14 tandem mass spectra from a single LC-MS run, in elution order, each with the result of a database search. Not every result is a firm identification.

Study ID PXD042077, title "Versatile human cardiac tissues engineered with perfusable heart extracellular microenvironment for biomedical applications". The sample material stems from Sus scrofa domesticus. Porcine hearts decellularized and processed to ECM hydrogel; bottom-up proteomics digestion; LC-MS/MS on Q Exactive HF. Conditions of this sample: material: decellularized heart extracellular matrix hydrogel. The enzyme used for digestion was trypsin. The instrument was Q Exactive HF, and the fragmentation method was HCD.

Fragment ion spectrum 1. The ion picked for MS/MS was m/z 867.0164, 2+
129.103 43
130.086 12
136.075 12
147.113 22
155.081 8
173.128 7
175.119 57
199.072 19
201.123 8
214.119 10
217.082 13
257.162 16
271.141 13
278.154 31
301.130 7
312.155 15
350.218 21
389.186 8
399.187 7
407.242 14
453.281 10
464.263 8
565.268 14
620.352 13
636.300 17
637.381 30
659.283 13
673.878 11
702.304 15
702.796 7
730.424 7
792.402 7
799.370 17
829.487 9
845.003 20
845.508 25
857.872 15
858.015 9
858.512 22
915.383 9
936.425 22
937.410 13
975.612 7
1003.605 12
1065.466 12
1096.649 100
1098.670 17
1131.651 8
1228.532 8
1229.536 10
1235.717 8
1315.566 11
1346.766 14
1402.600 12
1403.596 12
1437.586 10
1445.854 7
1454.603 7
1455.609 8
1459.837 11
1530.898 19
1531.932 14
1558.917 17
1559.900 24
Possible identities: {"[+57.0215]-VGGPLRPGIVQTGGIVR": "moderate, 70%"}
Labelled peaks:
  129.10 a_1
  155.08 GP internal
  175.12 y_1
  214.12 b_2
  257.16 y_2-17
  271.14 b_3
  620.35 b_6-17
  637.38 b_6
  673.88 b_14^2
  730.42 y_7
  829.49 y_8
  858.02 precursor-18^2
  858.51 precursor-17^2
  975.61 a_10
  1003.61 b_10
  1096.65 y_11
  1131.65 b_11
  1235.72 y_12-17
  1346.77 b_14
  1445.85 y_14-17
  1459.84 b_15
  1558.92 b_16
  1559.90 y_16-17

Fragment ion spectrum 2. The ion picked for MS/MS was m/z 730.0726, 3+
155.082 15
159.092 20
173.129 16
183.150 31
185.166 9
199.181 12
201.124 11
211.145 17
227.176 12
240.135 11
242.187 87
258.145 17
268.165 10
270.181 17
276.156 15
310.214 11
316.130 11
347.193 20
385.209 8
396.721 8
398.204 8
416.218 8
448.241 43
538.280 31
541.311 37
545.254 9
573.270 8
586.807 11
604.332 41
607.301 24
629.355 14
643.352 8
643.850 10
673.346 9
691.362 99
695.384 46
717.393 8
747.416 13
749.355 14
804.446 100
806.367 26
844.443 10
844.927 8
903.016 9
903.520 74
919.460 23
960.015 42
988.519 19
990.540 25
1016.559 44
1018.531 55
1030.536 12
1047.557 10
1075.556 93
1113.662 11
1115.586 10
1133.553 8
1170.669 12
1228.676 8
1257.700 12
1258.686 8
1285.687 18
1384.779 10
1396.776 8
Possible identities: {"[+57.0215]-VLDRPGPPEGPIVISGVTAEK": "moderate, 75%"}
Labelled peaks:
  155.08 PG internal
  173.13 IS-28 internal
  183.15 PI-28 internal
  201.12 IS internal
  211.15 PI internal
  242.19 a_2
  258.15 y_2-18
  268.17 GPI internal
  270.18 b_2
  276.16 y_2
  310.21 PIV internal
  347.19 y_3
  385.21 b_3
  396.72 b_7^2
  448.24 y_4
  538.28 b_10^2
  541.31 b_4
  586.81 b_11^2
  604.33 y_6
  643.35 b_12^2
  643.85 b_12^2+i
  673.35 y_7-18
  691.36 y_7
  695.38 b_6
  747.42 y_15^2
  804.45 y_8
  903.52 y_9
  960.02 y_19^2
  990.54 a_9
  1016.56 y_20^2
  1018.53 b_9
  1047.56 a_10
  1075.56 b_10
  1113.66 y_11
  1170.67 y_12
  1257.70 a_12
  1285.69 b_12
  1396.78 y_14

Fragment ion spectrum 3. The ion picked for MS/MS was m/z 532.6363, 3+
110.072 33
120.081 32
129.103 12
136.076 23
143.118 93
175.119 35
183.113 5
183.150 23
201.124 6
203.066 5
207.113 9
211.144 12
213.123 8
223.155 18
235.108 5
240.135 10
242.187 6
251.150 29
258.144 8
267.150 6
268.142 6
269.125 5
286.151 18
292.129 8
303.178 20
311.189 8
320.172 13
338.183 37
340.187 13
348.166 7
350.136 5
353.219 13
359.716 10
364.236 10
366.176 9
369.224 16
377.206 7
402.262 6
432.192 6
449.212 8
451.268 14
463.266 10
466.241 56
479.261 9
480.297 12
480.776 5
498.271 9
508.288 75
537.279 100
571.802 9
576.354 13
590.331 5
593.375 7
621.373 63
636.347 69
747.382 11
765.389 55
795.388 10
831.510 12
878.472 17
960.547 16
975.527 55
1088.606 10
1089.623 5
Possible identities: {"[+57.0215]-LSIHLPLEVAYQR": "low, 60%", "LSIH[+57.0215]LPLEVAYQR": "very low, 5%"}
Too few site-determining ions to place the modification firmly.
Labelled peaks for the first candidate:
  110.07 Imm-H
  136.08 Imm-Y
  143.12 a_1
  175.12 y_1
  183.11 SI-18 internal
  183.15 LP-28 internal
  201.12 SI internal
  207.11 AY-28 internal
  211.14 LP internal
  223.16 IH-28 internal
  235.11 AY internal
  240.14 b_2-18
  251.15 IH internal
  258.14 b_2
  286.15 y_2-17
  292.13 YQ internal
  303.18 y_2
  311.19 b_5^2
  320.17 SIH-18 internal
  338.18 SIH internal
  340.19 PLE internal
  353.22 b_3-18
  359.72 b_6^2
  364.24 IHL internal
  449.21 y_3-17
  451.27 SIHL internal
  466.24 y_3
  479.26 y_8-18^2
  480.78 b_8^2
  508.29 b_4
  537.28 y_4
  593.38 a_5
  621.37 b_5
  636.35 y_5
  747.38 y_6-18
  765.39 y_6
  831.51 b_7
  878.47 y_7
  960.55 b_8
  975.53 y_8
  1088.61 y_9

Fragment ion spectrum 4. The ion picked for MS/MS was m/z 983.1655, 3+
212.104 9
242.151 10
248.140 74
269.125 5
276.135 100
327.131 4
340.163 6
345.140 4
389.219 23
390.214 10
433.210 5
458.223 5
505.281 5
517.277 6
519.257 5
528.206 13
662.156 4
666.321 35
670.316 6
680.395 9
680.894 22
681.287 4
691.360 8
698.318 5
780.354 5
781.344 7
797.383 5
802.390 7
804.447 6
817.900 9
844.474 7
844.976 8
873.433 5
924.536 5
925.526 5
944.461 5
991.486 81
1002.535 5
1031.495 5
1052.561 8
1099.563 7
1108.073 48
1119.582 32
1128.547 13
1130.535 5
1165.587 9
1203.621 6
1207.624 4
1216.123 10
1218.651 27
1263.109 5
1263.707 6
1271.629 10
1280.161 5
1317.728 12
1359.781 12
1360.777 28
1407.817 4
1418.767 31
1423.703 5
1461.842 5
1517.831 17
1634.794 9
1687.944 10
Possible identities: {"[+57.0215]-FAIQTDPNSNDGLVTVVKPIDFETNR": "moderate, 75%"}
Labelled peaks:
  212.10 PN internal
  242.15 IQ internal
  248.14 a_2
  276.14 b_2
  327.13 DPN internal
  345.14 QTD internal
  389.22 b_3
  390.21 y_3
  458.22 IQTD internal
  517.28 b_4
  519.26 y_4
  528.21 PNSND internal
  666.32 y_5
  781.34 y_6
  844.47 y_15^2
  844.98 y_15^2+i
  944.46 b_8
  991.49 y_8
  1002.54 y_18^2
  1099.56 y_20-17^2
  1108.07 y_20^2
  1119.58 y_9
  1165.59 y_21^2
  1216.12 y_22^2
  1218.65 y_10
  1271.63 y_23-17^2
  1317.73 y_11
  1418.77 y_12
  1517.83 y_13
  1687.94 y_15

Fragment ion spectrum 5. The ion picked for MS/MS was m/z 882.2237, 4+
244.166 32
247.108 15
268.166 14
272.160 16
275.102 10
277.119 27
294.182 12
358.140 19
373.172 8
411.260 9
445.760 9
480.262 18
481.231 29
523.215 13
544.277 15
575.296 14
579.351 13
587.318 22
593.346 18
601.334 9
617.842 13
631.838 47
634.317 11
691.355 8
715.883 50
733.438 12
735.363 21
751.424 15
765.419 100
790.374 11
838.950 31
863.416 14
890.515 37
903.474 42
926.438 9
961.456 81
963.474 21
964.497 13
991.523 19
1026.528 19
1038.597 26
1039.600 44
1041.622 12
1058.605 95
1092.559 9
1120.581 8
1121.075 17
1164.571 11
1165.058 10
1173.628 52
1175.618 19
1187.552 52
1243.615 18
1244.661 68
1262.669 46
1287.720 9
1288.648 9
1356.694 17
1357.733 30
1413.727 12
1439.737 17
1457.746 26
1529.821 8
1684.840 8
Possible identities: {"[+57.0215]-TLKPVHC[+57.0215]AQGLPAVFEYTVLGEPAPTVLWFK": "moderate, 65%"}
Labelled peaks:
  244.17 a_2
  268.17 GLP internal
  272.16 b_2
  277.12 FE internal
  294.18 y_2
  411.26 PTVL internal
  445.76 y_7^2
  480.26 y_3
  544.28 PAVFE internal
  575.30 b_10^2
  579.35 b_5-17
  593.35 y_4
  631.84 b_11^2
  715.88 b_13^2
  733.44 b_6
  765.42 b_14^2
  838.95 b_15^2
  890.52 y_7
  903.47 b_16^2
  964.50 b_8
  1026.53 b_18-18^2
  1058.61 y_9
  1092.56 b_9
  1244.66 y_11
  1262.67 b_11
  1413.73 b_13-17
  1529.82 b_14

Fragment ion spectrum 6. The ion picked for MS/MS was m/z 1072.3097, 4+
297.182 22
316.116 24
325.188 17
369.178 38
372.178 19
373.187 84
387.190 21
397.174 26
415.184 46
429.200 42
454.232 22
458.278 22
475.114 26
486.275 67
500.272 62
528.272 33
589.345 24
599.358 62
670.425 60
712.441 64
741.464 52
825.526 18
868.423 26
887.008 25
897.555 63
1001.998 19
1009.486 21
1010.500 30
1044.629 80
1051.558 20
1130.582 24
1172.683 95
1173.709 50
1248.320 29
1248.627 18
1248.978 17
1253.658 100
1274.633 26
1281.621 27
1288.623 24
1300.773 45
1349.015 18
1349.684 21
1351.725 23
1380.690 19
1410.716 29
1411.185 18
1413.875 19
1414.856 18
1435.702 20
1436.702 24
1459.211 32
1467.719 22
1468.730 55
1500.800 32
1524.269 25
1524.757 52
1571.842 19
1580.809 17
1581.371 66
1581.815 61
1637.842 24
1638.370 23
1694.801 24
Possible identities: {"IEEGVPQFLILISSGKSDDEVDDS[+27.9949]AAELKQFGVAPLTIAR": "very low, 15%", "IEEGVPQFLILISSGKS[+27.9949]DDEVDDSAAELKQFGVAPLTIAR": "very low, 15%", "IEEGVPQFLILIS[+27.9949]SGKSDDEVDDSAAELKQFGVAPLTIAR": "very low, 5%", "IEEGVPQFLILISS[+27.9949]GKSDDEVDDSAAELKQFGVAPLTIAR": "very low, 5%"}
Too few site-determining ions to place the modification firmly.
Labelled peaks for the first candidate:
  316.12 EEG internal
  325.19 VPQ internal
  372.18 b_3
  373.19 PQF internal
  415.18 EEGV internal
  429.20 b_4
  486.28 PQFL internal
  500.27 a_5
  528.27 b_5
  599.36 PQFLI internal
  670.43 y_6
  712.44 PQFLIL internal
  741.46 y_7
  897.56 y_9
  1044.63 y_10
  1172.68 y_11
  1253.66 y_35^3
  1300.77 y_12
  1380.69 y_26^2
  1413.88 y_13
  1459.21 y_28-17^2
  1467.72 y_28^2
  1524.27 y_29^2
  1580.81 y_30^2

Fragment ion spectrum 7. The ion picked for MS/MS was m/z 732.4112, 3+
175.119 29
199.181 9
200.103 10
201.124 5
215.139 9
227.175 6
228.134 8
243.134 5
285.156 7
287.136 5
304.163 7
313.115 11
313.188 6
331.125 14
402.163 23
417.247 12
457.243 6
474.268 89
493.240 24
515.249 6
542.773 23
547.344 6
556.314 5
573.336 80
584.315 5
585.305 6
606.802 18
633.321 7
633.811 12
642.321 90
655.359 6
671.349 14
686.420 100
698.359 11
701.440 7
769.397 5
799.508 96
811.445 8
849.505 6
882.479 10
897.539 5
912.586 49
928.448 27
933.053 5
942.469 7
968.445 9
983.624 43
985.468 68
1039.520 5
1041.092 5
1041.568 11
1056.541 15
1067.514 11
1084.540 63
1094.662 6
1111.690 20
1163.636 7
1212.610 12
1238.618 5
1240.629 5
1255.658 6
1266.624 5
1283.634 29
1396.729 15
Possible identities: {"[+43.0058]-ASEALRQEGVQALILVGLER": "high, 85%"}
Labelled peaks:
  175.12 y_1
  199.18 LI-28 internal
  200.10 QA internal
  215.14 LE-28 internal
  227.18 LI internal
  228.13 VQ internal
  243.13 LE internal
  285.16 GVQ internal
  287.14 y_2-17
  304.16 y_2
  313.12 b_3-18
  313.19 QAL internal
  331.13 b_3
  402.16 b_4
  417.25 y_3
  457.24 y_4-17
  474.27 y_4
  493.24 b_9^2
  515.25 b_5
  542.77 b_10^2
  547.34 y_10-18^2
  556.31 y_5-17
  573.34 y_5
  606.80 b_11^2
  633.32 b_12-18^2
  633.81 b_12-17^2
  642.32 b_12^2
  671.35 b_6
  686.42 y_6
  799.51 y_7
  897.54 y_16^2
  912.59 y_8
  928.45 b_8
  933.05 y_17^2
  968.45 b_9-17
  983.62 y_9
  985.47 b_9
  1041.09 y_19^2
  1056.54 a_10
  1067.51 b_10-17
  1084.54 b_10
  1094.66 y_10-17
  1111.69 y_10
  1212.61 b_11
  1283.63 b_12
  1396.73 b_13

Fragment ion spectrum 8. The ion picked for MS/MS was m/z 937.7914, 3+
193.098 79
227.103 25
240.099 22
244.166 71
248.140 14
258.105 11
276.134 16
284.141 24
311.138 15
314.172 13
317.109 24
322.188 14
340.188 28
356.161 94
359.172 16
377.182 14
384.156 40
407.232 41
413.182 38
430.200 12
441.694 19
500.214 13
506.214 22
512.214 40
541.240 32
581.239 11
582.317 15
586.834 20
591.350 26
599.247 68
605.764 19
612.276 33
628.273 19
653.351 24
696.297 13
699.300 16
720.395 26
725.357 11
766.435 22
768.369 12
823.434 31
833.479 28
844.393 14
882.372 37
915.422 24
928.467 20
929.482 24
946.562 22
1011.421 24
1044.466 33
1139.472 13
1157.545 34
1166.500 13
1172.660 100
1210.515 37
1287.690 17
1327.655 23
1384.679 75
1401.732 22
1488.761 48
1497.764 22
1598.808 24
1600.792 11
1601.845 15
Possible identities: {"[+57.0215]-YYQSPWEQAISNDPELLEALYPK": "moderate, 75%"}
Labelled peaks:
  193.10 a_1
  227.10 PE internal
  244.17 y_2
  284.14 PW internal
  314.17 LEA internal
  317.11 SND internal
  340.19 PEL internal
  356.16 a_2
  384.16 b_2
  407.23 y_3
  413.18 PWE internal
  500.21 SPWE internal
  512.21 b_3
  541.24 PWEQ internal
  581.24 b_4-18
  582.32 PELLE internal
  586.83 y_10^2
  591.35 y_5
  599.25 b_4
  612.28 PWEQA internal
  653.35 PELLEA internal
  696.30 b_5
  720.40 y_6
  833.48 y_7
  882.37 b_6
  946.56 y_8
  1011.42 b_7
  1139.47 b_8
  1172.66 y_10
  1210.52 b_9
  1287.69 y_11
  1401.73 y_12
  1488.76 y_13
  1601.85 y_14

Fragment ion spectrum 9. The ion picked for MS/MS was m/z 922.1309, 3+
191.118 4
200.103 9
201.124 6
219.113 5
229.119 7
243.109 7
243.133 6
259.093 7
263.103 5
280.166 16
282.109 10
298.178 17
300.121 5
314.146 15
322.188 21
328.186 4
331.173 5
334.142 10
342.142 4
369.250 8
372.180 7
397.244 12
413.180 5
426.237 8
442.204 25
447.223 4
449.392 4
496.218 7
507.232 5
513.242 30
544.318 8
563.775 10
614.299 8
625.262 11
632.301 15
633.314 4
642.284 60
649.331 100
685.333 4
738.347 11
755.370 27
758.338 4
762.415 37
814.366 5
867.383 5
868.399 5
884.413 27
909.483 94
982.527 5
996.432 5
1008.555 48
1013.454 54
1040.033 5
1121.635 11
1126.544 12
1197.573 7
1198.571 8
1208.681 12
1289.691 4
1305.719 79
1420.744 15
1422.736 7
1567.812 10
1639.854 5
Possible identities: {"[+57.0215]-AANQAELEEIAFDPSLVFIPTEFR": "moderate, 65%"}
Labelled peaks:
  191.12 AF-28 internal
  200.10 b_2
  201.12 SL internal
  219.11 AF internal
  243.11 NQ internal
  243.13 EL internal
  259.09 EE internal
  263.10 FD internal
  280.17 PSL-18 internal
  282.11 DPS-18 internal
  298.18 PSL internal
  300.12 DPS internal
  314.15 b_3
  322.19 y_2
  334.14 AFD internal
  372.18 ELE internal
  397.24 PSLV internal
  442.20 b_4
  447.22 IAFD internal
  496.22 b_5-17
  513.24 b_5
  625.26 b_6-17
  632.30 y_5-17
  642.28 b_6
  649.33 y_5
  738.35 b_7-17
  755.37 b_7
  762.42 y_6
  867.38 b_8-17
  884.41 b_8
  909.48 y_7
  996.43 b_9-17
  1008.56 y_8
  1013.45 b_9
  1121.64 y_9
  1126.54 b_10
  1197.57 b_11
  1198.57 b_11+i
  1305.72 y_11
  1420.74 y_12
  1567.81 y_13

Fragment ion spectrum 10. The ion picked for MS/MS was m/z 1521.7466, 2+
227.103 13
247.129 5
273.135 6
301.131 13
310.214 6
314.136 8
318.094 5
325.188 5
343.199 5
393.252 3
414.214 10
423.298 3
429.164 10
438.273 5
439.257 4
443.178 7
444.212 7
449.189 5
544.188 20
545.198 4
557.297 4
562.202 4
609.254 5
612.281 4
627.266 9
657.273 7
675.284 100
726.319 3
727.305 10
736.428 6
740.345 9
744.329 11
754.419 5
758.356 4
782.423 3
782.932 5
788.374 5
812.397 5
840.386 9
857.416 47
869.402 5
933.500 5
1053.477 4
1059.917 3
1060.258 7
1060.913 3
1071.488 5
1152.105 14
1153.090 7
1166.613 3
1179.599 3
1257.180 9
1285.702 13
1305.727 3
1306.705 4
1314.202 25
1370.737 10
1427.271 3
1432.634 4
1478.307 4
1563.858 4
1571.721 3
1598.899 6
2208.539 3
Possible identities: {"[+57.0215]-GWISENIPIVITTEPTEDTTIPESDDL": "low, 40%"}
Labelled peaks:
  227.10 EP internal
  247.13 y_2
  273.14 a_2
  301.13 b_2
  310.21 PIV internal
  314.14 PES internal
  318.09 SDD internal
  325.19 NIP internal
  414.21 b_3
  423.30 IPIV internal
  429.16 PESD internal
  438.27 NIPI internal
  443.18 PTED internal
  444.21 ISEN internal
  449.19 y_4
  544.19 PESDD internal
  612.28 b_5-18
  657.27 y_6-18
  675.28 y_6
  726.32 b_6-18
  727.31 b_6-17
  744.33 b_6
  788.37 y_7
  840.39 b_7-17
  857.42 b_7
  1166.61 b_10
  1432.63 y_13

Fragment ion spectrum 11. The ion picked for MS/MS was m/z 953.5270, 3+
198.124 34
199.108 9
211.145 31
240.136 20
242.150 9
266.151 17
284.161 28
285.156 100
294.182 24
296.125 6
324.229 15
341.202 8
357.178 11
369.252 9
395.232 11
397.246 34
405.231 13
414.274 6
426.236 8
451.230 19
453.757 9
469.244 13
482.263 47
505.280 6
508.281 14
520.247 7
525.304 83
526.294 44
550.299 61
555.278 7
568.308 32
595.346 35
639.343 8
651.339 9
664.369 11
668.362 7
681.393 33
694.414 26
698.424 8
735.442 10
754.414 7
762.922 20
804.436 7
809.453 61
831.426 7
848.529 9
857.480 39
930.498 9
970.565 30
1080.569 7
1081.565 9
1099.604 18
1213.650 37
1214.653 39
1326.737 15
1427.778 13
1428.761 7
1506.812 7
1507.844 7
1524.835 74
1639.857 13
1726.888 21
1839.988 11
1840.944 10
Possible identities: {"[+57.0215]-LNPSVLQPILSDPTLNELYVISTFK": "moderate, 65%"}
Labelled peaks:
  199.11 PT internal
  211.15 PI internal
  242.15 LQ internal
  266.15 PSV-18 internal
  284.16 PSV internal
  285.16 b_2
  294.18 y_2
  324.23 PIL internal
  357.18 LNE internal
  395.23 y_3
  397.25 PSVL internal
  426.24 PTLN internal
  451.23 b_4-18
  469.24 b_4
  482.26 y_4
  525.30 PSVLQ internal
  550.30 y_9^2
  555.28 PTLNE internal
  568.31 b_5
  595.35 y_5
  664.37 b_6-17
  668.36 PTLNEL internal
  681.39 b_6
  694.41 y_6
  754.41 y_13-17^2
  762.92 y_13^2
  809.45 b_7
  857.48 y_7
  970.57 y_8
  1099.60 y_9
  1213.65 y_10
  1214.65 y_10+i
  1326.74 y_11
  1427.78 y_12
  1506.81 y_13-18
  1524.84 y_13
  1639.86 y_14
  1726.89 y_15
  1839.99 y_16

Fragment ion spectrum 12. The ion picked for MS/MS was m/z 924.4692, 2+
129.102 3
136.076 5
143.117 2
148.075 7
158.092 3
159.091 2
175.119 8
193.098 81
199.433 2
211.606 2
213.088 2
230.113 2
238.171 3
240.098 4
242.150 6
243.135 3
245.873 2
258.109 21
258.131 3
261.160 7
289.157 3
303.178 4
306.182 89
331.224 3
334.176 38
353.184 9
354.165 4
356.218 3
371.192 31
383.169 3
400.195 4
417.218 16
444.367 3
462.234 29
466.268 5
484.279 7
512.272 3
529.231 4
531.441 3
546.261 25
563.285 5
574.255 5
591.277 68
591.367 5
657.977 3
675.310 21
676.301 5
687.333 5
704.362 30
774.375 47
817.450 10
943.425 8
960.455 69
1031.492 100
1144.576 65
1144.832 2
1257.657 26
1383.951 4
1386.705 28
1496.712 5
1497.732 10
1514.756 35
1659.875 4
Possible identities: {"[+57.0215]-YLQELLAWVEENQR": "low, 55%"}
Labelled peaks:
  136.08 Imm-Y
  158.09 y_1-17
  159.09 Imm-W
  175.12 y_1
  193.10 a_1
  230.11 QE-28 internal
  240.10 QE-18 internal
  242.15 LQ internal
  243.14 EL internal
  258.11 QE internal
  303.18 y_2
  306.18 a_2
  334.18 b_2
  353.18 LQE-18 internal
  356.22 ELL internal
  371.19 LQE internal
  400.20 y_3-17
  417.22 y_3
  462.23 b_3
  484.28 LQEL internal
  529.23 y_4-17
  546.26 y_4
  563.29 a_4
  574.26 b_4-17
  591.28 b_4
  675.31 y_5
  687.33 b_5-17
  704.36 b_5
  774.38 y_6
  817.45 b_6
  943.43 y_7-17
  960.46 y_7
  1031.49 y_8
  1144.58 y_9
  1257.66 y_10
  1386.71 y_11
  1497.73 y_12-17
  1514.76 y_12

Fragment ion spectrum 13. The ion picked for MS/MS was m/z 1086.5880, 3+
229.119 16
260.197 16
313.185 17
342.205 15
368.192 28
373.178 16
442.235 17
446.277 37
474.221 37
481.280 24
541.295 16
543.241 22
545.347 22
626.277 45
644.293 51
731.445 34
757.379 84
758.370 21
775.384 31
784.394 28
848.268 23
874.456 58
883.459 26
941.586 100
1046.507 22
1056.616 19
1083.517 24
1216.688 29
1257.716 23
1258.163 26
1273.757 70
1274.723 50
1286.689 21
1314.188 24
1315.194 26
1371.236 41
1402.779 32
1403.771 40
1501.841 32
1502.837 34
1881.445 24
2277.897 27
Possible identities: {"[+57.0215]-LSDTSTLVGDAVELQAVVEGFQPISVVWLK": "low, 40%"}
Labelled peaks:
  229.12 VE internal
  260.20 y_2
  313.19 LQA internal
  342.21 VEL internal
  373.18 b_3
  446.28 y_3
  474.22 b_4
  543.24 b_5-18
  545.35 y_4
  644.29 b_6-18
  731.45 y_6
  757.38 b_7-18
  775.38 b_7
  874.46 b_8
  941.59 y_8
  1046.51 b_10
  1402.78 y_12
  1403.77 y_12+i
  1501.84 y_13
  1502.84 y_13+i

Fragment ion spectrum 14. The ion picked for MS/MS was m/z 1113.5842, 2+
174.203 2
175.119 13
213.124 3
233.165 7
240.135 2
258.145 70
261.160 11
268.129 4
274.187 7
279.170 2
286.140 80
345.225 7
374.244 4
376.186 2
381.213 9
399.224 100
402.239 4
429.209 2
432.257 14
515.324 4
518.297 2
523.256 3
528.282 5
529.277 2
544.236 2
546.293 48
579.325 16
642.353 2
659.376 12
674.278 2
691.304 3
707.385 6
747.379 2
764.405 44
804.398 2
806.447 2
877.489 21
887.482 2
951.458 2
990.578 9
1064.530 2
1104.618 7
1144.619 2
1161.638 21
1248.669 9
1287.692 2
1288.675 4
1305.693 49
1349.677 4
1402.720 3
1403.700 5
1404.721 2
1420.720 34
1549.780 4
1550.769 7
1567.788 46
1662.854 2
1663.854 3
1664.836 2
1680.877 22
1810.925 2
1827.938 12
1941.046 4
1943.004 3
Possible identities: {"[+57.0215]-DILFLFDGSGNLLGQFSAVR": "low, 60%", "D[+57.0215]ILFLFDGSGNLLGQFSAVR": "very low, 5%"}
Too few site-determining ions to place the modification firmly.
Labelled peaks for the first candidate:
  175.12 y_1
  233.17 LF-28 internal
  258.15 a_2
  261.16 LF internal
  268.13 b_2-18
  274.19 y_2
  286.14 b_2
  345.23 y_3
  374.24 ILF internal
  376.19 LFD internal
  381.21 b_3-18
  399.22 b_3
  432.26 y_4
  518.30 a_4
  523.26 FLFD internal
  528.28 b_4-18
  546.29 b_4
  579.33 y_5
  659.38 b_5
  707.39 y_6
  747.38 y_7-17
  764.41 y_7
  806.45 b_6
  877.49 y_8
  990.58 y_9
  1104.62 y_10
  1144.62 y_11-17
  1161.64 y_11
  1248.67 y_12
  1287.69 y_13-18
  1288.68 y_13-17
  1305.69 y_13
  1349.68 b_12
  1402.72 y_14-18
  1403.70 y_14-17
  1420.72 y_14
  1549.78 y_15-18
  1550.77 y_15-17
  1567.79 y_15
  1662.85 y_16-18
  1663.85 y_16-17
  1680.88 y_16
  1810.93 y_17-17
  1827.94 y_17